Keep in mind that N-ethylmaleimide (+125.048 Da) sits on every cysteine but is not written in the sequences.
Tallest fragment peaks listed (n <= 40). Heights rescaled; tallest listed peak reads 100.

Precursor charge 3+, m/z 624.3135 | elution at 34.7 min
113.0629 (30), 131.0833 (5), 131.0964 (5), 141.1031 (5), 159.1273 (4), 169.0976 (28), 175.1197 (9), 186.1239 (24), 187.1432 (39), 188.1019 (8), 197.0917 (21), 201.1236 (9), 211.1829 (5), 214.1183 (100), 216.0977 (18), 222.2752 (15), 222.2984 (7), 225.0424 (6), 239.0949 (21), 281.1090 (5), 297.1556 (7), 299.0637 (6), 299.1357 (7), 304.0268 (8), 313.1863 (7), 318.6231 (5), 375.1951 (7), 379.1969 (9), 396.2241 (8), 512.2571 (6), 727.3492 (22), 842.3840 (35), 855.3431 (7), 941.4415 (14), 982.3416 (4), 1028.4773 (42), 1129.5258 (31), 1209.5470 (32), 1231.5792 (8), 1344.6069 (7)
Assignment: VNVTINTTSVDTNHAER
Assignment confidence: near certain, 99%
Other possibilities: none in contention
Modifications: none | Elemental formula: C76H127N25O30 | Monoisotopic mass: 1869.9181 Da | Bonds covered: 11 of 16 | From protein: Protein YceI (yceI, P0A8X3) | Location: 71-87 | Species: Escherichia coli | Neutral mass: 1869.919 Da
Peak labels: 175.1197 is y(1); 186.1239 is a(2); 188.1019 is y(3)++; 197.0917 is b(2)-NH3; 201.1236 is VT internal; 214.1183 is b(2); 216.0977 is NT internal; 313.1863 is b(3); 375.1951 is y(3); 396.2241 is b(4)-H2O; 512.2571 is y(4); 727.3492 is y(6); 842.3840 is y(7); 941.4415 is y(8); 1028.4773 is y(9); 1129.5258 is y(10); 1344.6069 is y(12)

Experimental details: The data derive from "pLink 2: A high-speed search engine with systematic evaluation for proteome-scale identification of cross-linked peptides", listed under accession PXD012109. Sample from Escherichia coli. Benchmarking study for the cross-linked peptide search engine pLink 2 using 15N metabolically labeled datasets. This run belongs to the E. coli disulfide (SS) dataset: periplasmic proteins from unlabeled and 15N-labeled E. coli cells mixed 1:1, used to evaluate identification precision of native disulfide cross-links. Recorded for this sample: material: periplasmic proteins; medium: M9 medium; mixed: unlabeled and 15N-labeled cells; fraction: 7. Protein cleavage by trypsin. The spectra come from Q Exactive, and fragmentation was by HCD.